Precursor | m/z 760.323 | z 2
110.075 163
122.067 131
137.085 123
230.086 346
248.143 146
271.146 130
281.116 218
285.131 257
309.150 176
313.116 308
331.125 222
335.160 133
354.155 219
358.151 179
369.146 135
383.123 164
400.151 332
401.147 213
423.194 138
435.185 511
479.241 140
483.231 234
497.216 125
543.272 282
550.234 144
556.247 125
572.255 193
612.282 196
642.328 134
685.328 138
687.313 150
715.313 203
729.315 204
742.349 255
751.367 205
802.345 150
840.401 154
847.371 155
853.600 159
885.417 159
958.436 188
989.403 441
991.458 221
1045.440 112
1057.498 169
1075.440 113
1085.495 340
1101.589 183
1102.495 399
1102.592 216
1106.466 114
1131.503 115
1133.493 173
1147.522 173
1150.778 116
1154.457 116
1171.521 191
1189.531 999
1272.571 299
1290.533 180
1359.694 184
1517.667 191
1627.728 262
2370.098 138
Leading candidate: DNTSLDDFHVNGGE, probability 90%
Theoretical neutral mass: 1518.6223 Da
Intensity explained: 38%
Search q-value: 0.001
Protein: Tumor necrosis factor ligand superfamily member 4 (TNFSF4, P23510)
Protein positions: 156-169
Taxon: Homo sapiens
Neutral mass: 1518.631 Da
Residues the ladder does not order: D1-N2, D6-F8, V10-E14
Interpreted peaks: 1189.531 = y11 | 989.403 = y9 | 1102.495 = y10 | 230.086 = b2 | 1085.495 = y10-NH3 | 400.151 = b4-H2O | 313.116 = b3-H2O | 1272.571 = y12-H2O | 742.349 = y7-NH3 | 331.125 = b3 | 401.147 = b4-NH3 | 612.282 = y6 | 1171.521 = y11-H2O | 358.151 = y4-H2O | 110.075 = immonium H | 271.146 = internal VNG | 1045.440 = b9

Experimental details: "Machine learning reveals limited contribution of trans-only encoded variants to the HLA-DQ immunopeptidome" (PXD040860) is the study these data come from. Sampled organism(s): Homo sapiens. Sample conditions: run type: fraction series; strain: IHW09063; material: HLA-homozygous B lymphoblastoid cells; medium: RPMI with 15% fetal bovine serum and sodium pyruvate; extract: HLA-DQ-bound peptides (SPVL3 antibody affinity eluate); fraction: RP-HPLC fraction 19. Measurement was carried out with no protease digestion. MS instrument: TripleTOF 5600.